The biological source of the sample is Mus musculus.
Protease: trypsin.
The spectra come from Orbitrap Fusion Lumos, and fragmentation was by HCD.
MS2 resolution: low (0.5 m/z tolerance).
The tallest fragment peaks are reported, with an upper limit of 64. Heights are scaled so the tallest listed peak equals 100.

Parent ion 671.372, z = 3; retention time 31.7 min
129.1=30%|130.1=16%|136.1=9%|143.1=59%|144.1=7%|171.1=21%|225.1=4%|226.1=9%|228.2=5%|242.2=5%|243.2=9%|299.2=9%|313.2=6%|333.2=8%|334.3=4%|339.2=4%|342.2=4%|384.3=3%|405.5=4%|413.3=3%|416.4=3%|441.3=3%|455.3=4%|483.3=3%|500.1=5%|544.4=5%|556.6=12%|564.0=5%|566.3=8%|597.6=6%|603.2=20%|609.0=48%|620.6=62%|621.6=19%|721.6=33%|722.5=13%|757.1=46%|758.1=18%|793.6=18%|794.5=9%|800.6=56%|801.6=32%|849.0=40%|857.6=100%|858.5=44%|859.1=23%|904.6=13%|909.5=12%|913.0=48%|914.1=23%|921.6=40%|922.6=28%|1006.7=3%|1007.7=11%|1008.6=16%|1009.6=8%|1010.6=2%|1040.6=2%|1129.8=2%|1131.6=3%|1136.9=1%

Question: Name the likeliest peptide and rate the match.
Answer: GLQNSASDLRGQLQQLRK, 99%

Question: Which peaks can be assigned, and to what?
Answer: y3 416.4; y4 544.4; y9^2+ 564.0; y10^2+ 620.6; y12^2+ 721.6; y13^2+ 757.1; y14^2+ 800.6; y15^2+ 857.6; y16^2+ 921.6; b2 171.1; b3 299.2; b4 413.3; b5 500.1; y1-18 129.1; b5-17 483.3; a2 143.1

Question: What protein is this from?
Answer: SRC kinase signaling inhibitor 1 (Srcin1, A0A571BG39), residues 657 to 674.

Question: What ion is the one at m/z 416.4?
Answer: Peak at m/z 416.4, assigned y3: the last 3 residues (LRK), charge 1+.

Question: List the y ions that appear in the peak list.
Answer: y3, y4, y9, y10, y12, y13, y14, y15 and y16.